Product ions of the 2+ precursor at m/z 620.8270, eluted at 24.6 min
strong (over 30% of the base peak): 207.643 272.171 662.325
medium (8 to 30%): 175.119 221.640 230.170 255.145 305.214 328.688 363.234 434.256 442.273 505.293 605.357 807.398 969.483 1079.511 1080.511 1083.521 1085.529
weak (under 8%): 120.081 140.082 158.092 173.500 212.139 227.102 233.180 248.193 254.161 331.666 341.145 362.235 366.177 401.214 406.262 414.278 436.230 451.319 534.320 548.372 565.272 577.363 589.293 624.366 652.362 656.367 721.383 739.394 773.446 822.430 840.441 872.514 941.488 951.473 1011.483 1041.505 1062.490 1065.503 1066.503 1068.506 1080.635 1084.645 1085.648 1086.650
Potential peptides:
#1 [TMTpro]-EAFSTEPR - 99%
Elemental formula: C48[13C]7H86N12[15N]2O18; Calculated mass: 1239.6420 Da; Explained intensity: 44%; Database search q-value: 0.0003; From protein: Disks large-associated protein 3 (Dlgap3, P97838); Neutral mass: 1239.639 Da
Peak identities: 120.081 [Imm-F] | 158.092 [y1-NH3] | 175.119 [y1] | 227.102 [int. EP] | 254.161 [y2-H2O] | 255.145 [y2-NH3] | 272.171 [y2] | 305.214 [tag ion] | 401.214 [y3] | 406.262 [a1] | 434.256 [b1] | 505.293 [b2] | 589.293 [y5] | 624.366 [a3] | 652.362 [b3] | 721.383 [b4-H2O] | 739.394 [b4] | 807.398 [y7] | 822.430 [b5-H2O] | 840.441 [b5] | 941.488 [a6] | 951.473 [b6-H2O] | 969.483 [b6]

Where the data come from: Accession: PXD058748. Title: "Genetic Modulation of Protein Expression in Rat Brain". The sample was taken from Rattus norvegicus. Proteins were subjected to digestion with trypsin. The peptide ions were fragmented by HCD; the mass spectrometer was Orbitrap Fusion.